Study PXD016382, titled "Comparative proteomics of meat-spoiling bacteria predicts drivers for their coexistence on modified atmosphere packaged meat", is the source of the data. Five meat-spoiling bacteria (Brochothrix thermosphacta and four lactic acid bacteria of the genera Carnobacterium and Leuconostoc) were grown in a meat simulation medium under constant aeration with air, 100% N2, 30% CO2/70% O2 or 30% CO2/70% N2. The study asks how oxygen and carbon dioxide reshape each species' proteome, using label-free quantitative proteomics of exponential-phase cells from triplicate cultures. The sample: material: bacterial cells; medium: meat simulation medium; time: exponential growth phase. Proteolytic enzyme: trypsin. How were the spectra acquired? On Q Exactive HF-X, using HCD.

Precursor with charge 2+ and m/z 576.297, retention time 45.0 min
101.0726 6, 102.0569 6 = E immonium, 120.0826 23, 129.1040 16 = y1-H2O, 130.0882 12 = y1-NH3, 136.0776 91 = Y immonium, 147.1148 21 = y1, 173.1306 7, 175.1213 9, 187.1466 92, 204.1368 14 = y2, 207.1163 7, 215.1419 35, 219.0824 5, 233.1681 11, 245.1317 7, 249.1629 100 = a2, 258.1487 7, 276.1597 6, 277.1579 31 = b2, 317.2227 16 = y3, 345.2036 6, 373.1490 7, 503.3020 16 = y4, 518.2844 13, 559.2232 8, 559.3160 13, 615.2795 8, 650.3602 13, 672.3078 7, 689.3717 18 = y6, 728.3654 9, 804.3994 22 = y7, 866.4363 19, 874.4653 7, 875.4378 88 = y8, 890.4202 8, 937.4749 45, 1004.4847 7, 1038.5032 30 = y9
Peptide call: IYADGEWLGK
Confidence: 99%
Modified residues: none
Theoretical neutral mass: 1150.5659 Da
Bonds covered: 8 of 9
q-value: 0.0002